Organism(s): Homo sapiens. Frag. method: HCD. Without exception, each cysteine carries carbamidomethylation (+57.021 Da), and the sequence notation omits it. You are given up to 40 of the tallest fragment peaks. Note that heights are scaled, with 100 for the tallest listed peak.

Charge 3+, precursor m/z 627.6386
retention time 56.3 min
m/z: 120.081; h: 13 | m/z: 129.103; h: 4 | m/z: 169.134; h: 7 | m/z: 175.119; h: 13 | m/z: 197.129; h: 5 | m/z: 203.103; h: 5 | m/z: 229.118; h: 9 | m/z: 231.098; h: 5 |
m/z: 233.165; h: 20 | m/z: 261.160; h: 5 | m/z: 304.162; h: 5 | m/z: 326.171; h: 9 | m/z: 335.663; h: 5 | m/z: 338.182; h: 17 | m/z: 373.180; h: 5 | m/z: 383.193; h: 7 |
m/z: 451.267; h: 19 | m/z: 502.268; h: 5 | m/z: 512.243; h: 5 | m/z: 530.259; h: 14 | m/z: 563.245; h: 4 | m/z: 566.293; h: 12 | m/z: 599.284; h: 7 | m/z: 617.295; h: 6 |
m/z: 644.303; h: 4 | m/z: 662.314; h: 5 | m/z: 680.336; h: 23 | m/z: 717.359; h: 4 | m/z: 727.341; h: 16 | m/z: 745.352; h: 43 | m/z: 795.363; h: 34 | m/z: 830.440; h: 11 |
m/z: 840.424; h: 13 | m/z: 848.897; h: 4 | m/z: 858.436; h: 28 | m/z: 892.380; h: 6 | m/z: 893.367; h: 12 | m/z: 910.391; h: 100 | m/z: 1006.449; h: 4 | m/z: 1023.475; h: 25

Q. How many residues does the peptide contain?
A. 17 residues in total.

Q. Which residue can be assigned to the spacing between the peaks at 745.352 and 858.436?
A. The gap equals 113.084 and corresponds to leucine or isoleucine (L/I), which has a residue mass of 113.084.

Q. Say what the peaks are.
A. [(175.119, "y1 +R"), (338.182, "y2 +Y"), (451.267, "y3 +L"), (566.293, "y4 +D"), (680.336, "y5 +N"), (795.363, "y6 +D"), (910.391, "y7 +D"), (1023.475, "y8 +I"), (512.243, "y8(2+)"), (197.129, "b2 +PV"), (326.171, "b3 +E"), (383.193, "b4 +G"), (530.259, "b5 +F"), (617.295, "b6 +S"), (745.352, "b8 +AG"), (858.436, "b9 +L"), (892.380, "y7-H2O"), (893.367, "y7-NH3"), (1006.449, "y8-NH3"), (599.284, "b6-H2O"), (727.341, "b8-H2O"), (840.424, "b9-H2O"), (169.134, "a2"), (502.268, "a5"), (717.359, "a8"), (830.440, "a9"), (229.118, "internal VE"), (120.081, "imm. F")]

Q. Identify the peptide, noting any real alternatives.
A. PVEGFSAGLIDDNDLYR
Confidence: 99%
Other possibilities: -

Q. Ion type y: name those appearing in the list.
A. y1, y2, y3, y4, y5, y6, y7 and y8.

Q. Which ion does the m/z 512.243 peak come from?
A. At m/z 512.243: y8(2+), corresponding to the last 8 residues (IDDNDLYR), charge 2+.